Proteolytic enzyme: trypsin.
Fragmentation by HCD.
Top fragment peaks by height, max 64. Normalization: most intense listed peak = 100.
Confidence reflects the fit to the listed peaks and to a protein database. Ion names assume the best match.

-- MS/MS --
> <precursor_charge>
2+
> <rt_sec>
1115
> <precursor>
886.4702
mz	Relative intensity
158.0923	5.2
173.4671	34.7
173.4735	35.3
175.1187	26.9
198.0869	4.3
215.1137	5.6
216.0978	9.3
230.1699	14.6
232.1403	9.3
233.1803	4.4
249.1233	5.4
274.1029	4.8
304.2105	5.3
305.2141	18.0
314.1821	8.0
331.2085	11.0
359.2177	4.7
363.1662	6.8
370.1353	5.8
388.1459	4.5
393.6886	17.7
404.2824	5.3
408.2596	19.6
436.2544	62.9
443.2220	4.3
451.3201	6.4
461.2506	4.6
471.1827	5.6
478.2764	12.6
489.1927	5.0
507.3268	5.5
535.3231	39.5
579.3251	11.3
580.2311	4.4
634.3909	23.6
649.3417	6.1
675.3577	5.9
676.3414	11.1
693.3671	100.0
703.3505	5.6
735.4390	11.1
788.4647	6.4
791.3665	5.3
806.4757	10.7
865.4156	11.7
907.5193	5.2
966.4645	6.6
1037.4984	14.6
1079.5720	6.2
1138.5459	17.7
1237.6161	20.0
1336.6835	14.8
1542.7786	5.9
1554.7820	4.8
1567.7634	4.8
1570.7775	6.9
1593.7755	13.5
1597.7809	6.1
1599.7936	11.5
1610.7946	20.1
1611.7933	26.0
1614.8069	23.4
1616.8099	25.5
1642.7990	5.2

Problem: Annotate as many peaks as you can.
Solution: {"158.09": "y1-NH3+", "175.12": "y1+", "198.09": "int(NT-H2O)", "215.11": "y2-NH3+", "216.10": "int(NT)", "232.14": "y2+", "249.12": "int(TF)", "274.10": "int(TGD)", "305.21": "whole tag", "314.18": "y3-NH3+", "331.21": "y3+", "363.17": "int(NTF)", "388.15": "int(TGDN)", "408.26": "a1+", "436.25": "b1+", "461.25": "y4-NH3+", "478.28": "y4+", "507.33": "a2+", "535.32": "b2+", "579.33": "y5+", "634.39": "b3+", "675.36": "y6-H2O+", "676.34": "y6-NH3+", "693.37": "y6+", "735.44": "b4+", "788.46": "b5-H2O+", "791.37": "y7-NH3+", "806.48": "b5+", "865.42": "y8+", "907.52": "b6+", "966.46": "y9+", "1037.50": "y10+", "1079.57": "b8+", "1138.55": "y11+", "1237.62": "y12+", "1336.68": "y13+"}

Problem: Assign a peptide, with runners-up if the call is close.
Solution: [iTRAQ8plex]-MVVTATGDNTFVGR (99%)